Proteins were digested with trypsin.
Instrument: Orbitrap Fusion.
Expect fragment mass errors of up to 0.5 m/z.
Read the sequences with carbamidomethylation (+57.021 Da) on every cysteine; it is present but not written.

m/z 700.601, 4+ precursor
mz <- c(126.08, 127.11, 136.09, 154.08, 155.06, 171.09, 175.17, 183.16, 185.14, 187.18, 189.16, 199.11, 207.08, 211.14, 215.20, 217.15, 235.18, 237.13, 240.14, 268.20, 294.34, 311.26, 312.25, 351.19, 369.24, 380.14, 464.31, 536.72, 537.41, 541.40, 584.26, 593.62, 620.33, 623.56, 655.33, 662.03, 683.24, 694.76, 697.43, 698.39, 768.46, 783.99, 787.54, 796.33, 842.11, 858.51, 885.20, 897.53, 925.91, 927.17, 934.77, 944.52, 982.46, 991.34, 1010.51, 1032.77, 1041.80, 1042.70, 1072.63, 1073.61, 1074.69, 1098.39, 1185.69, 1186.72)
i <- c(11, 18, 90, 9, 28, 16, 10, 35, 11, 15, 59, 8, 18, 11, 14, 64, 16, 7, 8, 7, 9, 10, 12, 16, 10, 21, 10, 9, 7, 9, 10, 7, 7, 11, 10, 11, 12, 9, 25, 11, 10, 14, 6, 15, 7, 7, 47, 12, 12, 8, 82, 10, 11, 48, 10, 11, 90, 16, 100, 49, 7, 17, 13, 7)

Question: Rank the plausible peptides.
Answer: SEYAGPITIVSDEDHLPYDRPPLSK 0.99

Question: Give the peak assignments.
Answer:
imm. Y: 136.09
a2: 189.16
b2-H2O: 199.11
b2: 217.15
b3: 380.14
y5: 541.40
y10++: 593.62
y16+++: 623.56
y11++: 662.03
y18+++: 694.76
y6: 697.43
y6 M+1: 698.39
y13++ or y21+++: 783.99
y15++ or b24+++: 885.20
y16++: 934.77
y17++: 991.34
y18++: 1041.80
y9: 1072.63
y9 M+1: 1073.61
y19++: 1098.39
y10: 1185.69
y10 M+1: 1186.72

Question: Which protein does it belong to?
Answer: FAD-dependent pyridine nucleotide-disulfide oxidoreductase (MSMEI_1381, I7G5J6), residues 29 to 53.

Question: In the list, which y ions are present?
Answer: y5, y6, y9, y10, y11, y16, y17, y18 and y19.

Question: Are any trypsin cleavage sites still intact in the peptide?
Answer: The peptide contains none.

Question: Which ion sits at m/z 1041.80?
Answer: The peak at m/z 1041.80 is y18++: the last 18 residues (TIVSDEDHLPYDRPPLSK), charge 2+.